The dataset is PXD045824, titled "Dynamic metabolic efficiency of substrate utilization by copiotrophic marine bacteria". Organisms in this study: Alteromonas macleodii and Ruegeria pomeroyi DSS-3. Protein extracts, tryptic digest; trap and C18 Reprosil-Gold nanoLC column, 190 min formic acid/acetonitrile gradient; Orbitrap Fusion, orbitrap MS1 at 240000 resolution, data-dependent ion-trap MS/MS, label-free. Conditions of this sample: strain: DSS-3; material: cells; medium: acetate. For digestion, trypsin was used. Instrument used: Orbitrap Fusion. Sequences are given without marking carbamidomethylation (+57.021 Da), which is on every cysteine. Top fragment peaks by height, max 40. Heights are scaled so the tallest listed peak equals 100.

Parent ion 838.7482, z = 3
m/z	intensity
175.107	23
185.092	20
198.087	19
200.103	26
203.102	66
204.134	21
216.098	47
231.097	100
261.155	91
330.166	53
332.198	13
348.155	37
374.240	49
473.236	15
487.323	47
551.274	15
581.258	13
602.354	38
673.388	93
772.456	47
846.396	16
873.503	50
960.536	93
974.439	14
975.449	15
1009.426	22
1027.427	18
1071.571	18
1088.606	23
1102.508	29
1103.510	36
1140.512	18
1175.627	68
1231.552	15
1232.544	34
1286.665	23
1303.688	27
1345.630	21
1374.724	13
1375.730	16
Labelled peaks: 204.134 = y2 +GK | 261.155 = y3 +G | 374.240 = y4 +L | 487.323 = y5 +L | 602.354 = y6 +D | 673.388 = y7 +A | 772.456 = y8 +V | 873.503 = y9 +T | 960.536 = y10 +S | 1175.627 = y12 +SQ | 1303.688 = y13 +Q | 1374.724 = y14 +A | 203.102 = b2 +TT | 581.258 = b5 +YSQ | 1027.427 = b10 | 1140.512 = b11 +L | 1071.571 = y11-NH3 | 1286.665 = y13-NH3 | 185.092 = b2-H2O | 348.155 = b3-H2O | 1009.426 = b10-H2O | 175.107 = a2 | 198.087 = internal SQ-H2O | 200.103 = internal AQ | 216.098 = internal SQ | 1375.730 = y14 iso1
Best match: TTYSQSASSNLAQSQSTVADLLGGK
Assignment confidence: 99%
Mods: none
Intensity explained: 72%
Backbone bonds with an ion: 15 of 24
From protein: CBS domain protein (SPOA0034, Q5LLL6)
Protein's organism: Ruegeria pomeroyi
Neutral mass: 2513.223 Da